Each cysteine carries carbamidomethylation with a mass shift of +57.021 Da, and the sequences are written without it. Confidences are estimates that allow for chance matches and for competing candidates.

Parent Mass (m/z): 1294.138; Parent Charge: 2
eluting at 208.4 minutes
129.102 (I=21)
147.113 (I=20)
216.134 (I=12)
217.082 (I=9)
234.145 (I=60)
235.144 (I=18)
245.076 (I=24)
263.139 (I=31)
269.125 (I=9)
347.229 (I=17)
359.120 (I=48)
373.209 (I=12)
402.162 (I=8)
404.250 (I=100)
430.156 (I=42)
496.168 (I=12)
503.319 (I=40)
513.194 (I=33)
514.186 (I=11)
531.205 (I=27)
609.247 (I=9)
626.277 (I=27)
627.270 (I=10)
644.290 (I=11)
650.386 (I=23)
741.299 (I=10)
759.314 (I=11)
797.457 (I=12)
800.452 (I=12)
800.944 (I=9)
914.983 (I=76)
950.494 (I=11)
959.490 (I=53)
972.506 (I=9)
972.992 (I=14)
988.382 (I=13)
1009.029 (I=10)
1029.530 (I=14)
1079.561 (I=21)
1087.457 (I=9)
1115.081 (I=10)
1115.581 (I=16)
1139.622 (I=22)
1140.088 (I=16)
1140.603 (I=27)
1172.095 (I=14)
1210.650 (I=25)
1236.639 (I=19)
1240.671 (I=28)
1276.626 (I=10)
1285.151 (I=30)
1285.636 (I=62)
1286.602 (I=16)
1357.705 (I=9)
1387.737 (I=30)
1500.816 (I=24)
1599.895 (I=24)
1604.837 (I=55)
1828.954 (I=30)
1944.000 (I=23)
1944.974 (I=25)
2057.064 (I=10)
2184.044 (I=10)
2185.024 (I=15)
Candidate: DENATLDGGDVLFTGREFFVGLSK
Probability: 99%
Mods: none | Molecular formula: C115H175N29O39 | Explained intensity: 68% | Backbone bonds with an ion: 18 of 23 | Measured neutral mass: 2586.261 Da
Labelled peaks:
129.102	y1-H2O
147.113	y1
216.134	y2-H2O
217.082	a2
234.145	y2
245.076	b2
347.229	y3
359.120	b3
402.162	a4
404.250	y4
430.156	b4
503.319	y5
513.194	b5-H2O
531.205	b5
626.277	b6-H2O
644.290	b6
650.386	y6
741.299	b7-H2O
759.314	b7
797.457	y7
800.452	y14++
914.983	y17++
972.506	y18++
988.382	b10
1079.561	y20++
1087.457	b11
1115.081	y21++
1115.581	y21++ M+1
1139.622	y10
1172.095	y22++
1240.671	y11
1285.636	parent-NH3++
1387.737	y12
1500.816	y13
1599.895	y14
1828.954	y17
1944.000	y18
2057.064	y19
2184.044	b20

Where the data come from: Species of origin: Homo sapiens. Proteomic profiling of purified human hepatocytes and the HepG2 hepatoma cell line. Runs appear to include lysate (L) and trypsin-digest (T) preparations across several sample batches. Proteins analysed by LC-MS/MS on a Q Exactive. Conditions of this sample: method: Q Exactive, LC-MS/MS. Digestion enzyme: trypsin. Fragmentation by HCD.